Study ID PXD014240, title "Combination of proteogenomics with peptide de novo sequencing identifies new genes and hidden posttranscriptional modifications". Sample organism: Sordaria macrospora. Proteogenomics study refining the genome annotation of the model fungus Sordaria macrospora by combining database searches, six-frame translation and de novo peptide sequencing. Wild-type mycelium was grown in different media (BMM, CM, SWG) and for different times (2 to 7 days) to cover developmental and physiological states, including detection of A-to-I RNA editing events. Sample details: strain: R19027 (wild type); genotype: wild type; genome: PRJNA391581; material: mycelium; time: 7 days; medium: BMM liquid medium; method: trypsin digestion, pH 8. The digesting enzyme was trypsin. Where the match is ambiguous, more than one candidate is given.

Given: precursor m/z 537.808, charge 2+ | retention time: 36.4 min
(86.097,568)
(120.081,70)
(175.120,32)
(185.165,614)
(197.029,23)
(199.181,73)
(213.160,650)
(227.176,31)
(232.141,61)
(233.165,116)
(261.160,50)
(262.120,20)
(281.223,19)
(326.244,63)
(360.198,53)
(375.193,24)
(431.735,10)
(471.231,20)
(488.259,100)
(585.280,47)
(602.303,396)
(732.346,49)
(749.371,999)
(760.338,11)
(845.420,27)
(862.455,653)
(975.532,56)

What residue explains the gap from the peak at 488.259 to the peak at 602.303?
The interval measures 114.044 and matches asparagine (N), residue mass 114.043.

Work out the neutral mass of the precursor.
It is 1073.601 Da, since (m/z − 1.00728) × 2 gives that value.

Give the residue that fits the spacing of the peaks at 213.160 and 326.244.
With a residue mass of 113.084, leucine or isoleucine (L/I) matches the gap of 113.084.

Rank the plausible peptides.
VLIFNQQGR, 99%

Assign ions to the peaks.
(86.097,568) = Imm-L/I
(120.081,70) = Imm-F
(175.120,32) = y1
(185.165,614) = a2
(197.029,23) = ?
(199.181,73) = int(LI-28)
(213.160,650) = b2
(227.176,31) = int(LI)
(232.141,61) = y2
(233.165,116) = int(IF-28)
(261.160,50) = int(IF)
(262.120,20) = int(FN)
(281.223,19) = ?
(326.244,63) = b3
(360.198,53) = y3
(375.193,24) = y6(2+)
(431.735,10) = y7(2+)
(471.231,20) = y4-17
(488.259,100) = y4
(585.280,47) = y5-17
(602.303,396) = y5
(732.346,49) = y6-17
(749.371,999) = y6
(760.338,11) = ?
(845.420,27) = ?
(862.455,653) = y7
(975.532,56) = y8

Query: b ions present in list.
b2 and b3.

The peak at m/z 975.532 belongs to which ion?
The signal at m/z 975.532 corresponds to y8, namely the last 8 residues (LIFNQQGR), charge 1+.

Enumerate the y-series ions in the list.
y1, y2, y3, y4, y5, y6, y7 and y8.

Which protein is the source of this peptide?
Folylpolyglutamate synthase (SMACR_01578, A0A8S9A3U6), residues 393 to 401.